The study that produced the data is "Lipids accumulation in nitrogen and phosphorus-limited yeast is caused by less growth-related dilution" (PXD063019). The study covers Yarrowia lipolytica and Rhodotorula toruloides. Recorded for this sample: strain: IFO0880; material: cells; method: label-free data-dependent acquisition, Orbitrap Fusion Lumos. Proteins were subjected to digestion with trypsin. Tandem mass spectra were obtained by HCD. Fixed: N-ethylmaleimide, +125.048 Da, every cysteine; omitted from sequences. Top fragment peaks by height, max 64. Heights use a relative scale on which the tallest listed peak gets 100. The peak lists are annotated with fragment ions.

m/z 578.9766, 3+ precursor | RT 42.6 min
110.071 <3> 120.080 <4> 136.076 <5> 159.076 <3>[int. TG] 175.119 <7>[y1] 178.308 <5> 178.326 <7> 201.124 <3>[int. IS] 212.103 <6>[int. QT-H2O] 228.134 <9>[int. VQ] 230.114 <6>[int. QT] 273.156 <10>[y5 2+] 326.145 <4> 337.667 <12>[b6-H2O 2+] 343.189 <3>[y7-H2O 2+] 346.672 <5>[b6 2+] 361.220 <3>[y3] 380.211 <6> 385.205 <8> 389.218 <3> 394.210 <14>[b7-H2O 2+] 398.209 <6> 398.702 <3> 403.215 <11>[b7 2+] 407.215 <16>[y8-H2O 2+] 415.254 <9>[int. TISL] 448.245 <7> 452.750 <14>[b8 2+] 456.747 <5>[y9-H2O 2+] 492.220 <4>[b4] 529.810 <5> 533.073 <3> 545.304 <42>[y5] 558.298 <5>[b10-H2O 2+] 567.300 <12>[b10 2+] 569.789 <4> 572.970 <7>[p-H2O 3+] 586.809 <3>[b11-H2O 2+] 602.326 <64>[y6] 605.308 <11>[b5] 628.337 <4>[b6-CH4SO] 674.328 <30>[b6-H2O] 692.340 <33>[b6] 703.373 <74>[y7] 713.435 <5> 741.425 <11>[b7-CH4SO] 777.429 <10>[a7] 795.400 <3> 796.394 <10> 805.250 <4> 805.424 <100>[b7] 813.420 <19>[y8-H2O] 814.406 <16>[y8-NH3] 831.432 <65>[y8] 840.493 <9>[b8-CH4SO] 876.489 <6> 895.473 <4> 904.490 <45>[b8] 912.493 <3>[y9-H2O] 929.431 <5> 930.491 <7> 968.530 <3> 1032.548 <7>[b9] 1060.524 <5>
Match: RM[Oxidation]STISLVQTGPSSVR, probability 0.99
Modifications: oxidation on M2 | Chemical formula: C71H127N23O25S | Calculated mass: 1733.9094 Da | Intensity explained: 85% | Cleavages seen: 10 of 15 | Measured neutral mass: 1733.908 Da | Order not fixed by the main ion series: R1-T4, P12-S13, S14-V15